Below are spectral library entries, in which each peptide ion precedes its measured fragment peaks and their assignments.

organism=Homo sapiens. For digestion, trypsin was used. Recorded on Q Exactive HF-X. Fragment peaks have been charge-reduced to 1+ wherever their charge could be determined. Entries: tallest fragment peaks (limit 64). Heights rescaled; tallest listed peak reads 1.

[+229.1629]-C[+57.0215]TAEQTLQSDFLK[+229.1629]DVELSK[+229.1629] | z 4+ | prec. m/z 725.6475
101.071 0.22 (immonium Q)
102.055 0.13 (immonium E)
110.071 0.30
120.081 0.32 (immonium F)
136.076 0.21
173.150 0.07
175.119 0.09
187.145 0.13 (internal-TL-CO)
212.103 0.17
215.140 0.07 (internal-TL)
230.171 0.92 (intact tag)
240.098 0.09
242.151 0.09 (internal-LQ)
248.181 0.14
323.136 0.06
362.207 0.06 (a1)
376.277 0.51 (y1)
390.202 0.19 (b1)
463.309 0.59 (y2)
473.293 0.13 (internal-K[+229.1629]D)
491.250 0.28 (b2)
518.261 0.08
534.292 0.08 (a3)
544.276 0.10 (b3-H2O)
562.287 0.75 (b3)
576.393 0.38 (y3)
586.378 0.10 (internal-LK[+229.1629]D)
630.336 0.09
663.335 0.12 (a4)
691.330 1.00 (b4)
701.369 0.10
705.437 0.38 (y4)
708.357 0.13
733.447 0.10 (internal-DFLK[+229.1629])
791.394 0.08 (a5)
804.506 0.15 (y5)
814.449 0.09
819.389 0.60 (b5)
876.406 0.09
892.440 0.06 (a6)
902.426 0.80 (b6-H2O)
919.533 0.14 (y6)
920.437 0.69 (b6)
935.505 0.15
977.515 0.06
987.516 0.10
1015.509 0.12 (b7-H2O)
1033.518 0.10 (b7)
1046.539 0.09
1063.564 0.08
1163.619 0.07
1276.792 0.28 (y7)
1293.767 0.13
1389.877 0.21 (y8)
1450.890 0.82
1536.945 0.40 (y9)
1582.880 0.08
1651.973 0.22 (y10)
1739.005 0.54 (y11)
1850.042 0.29 (y12-NH3)
1867.065 0.30 (y12)
1980.148 0.08 (y13)
2033.268 0.07
2104.303 0.07
Probability: 99%